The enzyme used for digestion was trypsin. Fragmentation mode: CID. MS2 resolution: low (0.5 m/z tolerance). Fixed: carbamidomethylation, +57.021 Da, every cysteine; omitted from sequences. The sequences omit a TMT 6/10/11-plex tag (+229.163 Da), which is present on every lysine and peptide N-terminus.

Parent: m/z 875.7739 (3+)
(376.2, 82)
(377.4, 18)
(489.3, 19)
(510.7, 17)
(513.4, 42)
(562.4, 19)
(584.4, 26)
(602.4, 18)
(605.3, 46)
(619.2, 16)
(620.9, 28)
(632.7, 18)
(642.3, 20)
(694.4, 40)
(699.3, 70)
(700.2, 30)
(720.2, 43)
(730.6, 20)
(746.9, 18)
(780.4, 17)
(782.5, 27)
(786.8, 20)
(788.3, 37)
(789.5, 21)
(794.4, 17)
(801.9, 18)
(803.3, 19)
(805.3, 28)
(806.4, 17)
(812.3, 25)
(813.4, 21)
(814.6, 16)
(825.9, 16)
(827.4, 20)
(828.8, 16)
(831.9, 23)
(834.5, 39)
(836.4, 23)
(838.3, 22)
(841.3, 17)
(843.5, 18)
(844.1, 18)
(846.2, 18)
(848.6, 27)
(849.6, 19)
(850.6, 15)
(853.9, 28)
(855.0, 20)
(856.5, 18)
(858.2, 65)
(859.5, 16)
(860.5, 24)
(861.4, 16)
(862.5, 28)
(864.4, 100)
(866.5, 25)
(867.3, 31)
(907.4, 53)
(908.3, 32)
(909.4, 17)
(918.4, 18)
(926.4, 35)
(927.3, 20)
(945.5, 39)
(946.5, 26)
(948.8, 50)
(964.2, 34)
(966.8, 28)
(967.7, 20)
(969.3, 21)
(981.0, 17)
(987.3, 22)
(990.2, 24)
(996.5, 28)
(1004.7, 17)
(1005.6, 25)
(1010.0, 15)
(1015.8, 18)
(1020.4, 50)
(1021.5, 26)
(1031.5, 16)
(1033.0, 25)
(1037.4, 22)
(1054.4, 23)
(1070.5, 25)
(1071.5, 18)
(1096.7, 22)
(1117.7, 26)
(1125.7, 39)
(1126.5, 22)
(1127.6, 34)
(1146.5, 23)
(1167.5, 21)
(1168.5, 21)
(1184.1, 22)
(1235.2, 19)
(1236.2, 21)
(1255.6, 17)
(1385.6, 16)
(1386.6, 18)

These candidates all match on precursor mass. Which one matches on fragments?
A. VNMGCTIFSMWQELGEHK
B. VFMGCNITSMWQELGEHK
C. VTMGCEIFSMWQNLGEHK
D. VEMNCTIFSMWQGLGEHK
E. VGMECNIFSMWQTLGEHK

Result: C, VTMGCEIFSMWQNLGEHK. Matches among the b and y ions: 11 for A, 12 for B, 17 for C, 9 for D and 9 for E.

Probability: 0.99
Assigned peaks: y1 = 376.2 | y4 = 699.3 | b6 or b13^2+ = 907.4 | b7 = 1020.4 | y2 = 513.4 | b17^2+ = 1125.7 | y6 = 926.4 | b14^2+ = 964.2 | y4 iso1 = 700.2 | b7 iso1 = 1021.5 | y5 = 812.3 | y15^2+ = 1033.0 | y7 = 1054.4 | b8 = 1167.5 | y3 = 642.3 | y6 iso1 = 927.3 | y11^2+ = 803.3 | y1 iso1 = 377.4 | y14^2+ = 1004.7 | y5-H2O or y11-H2O^2+ = 794.4 | b10 = 1385.6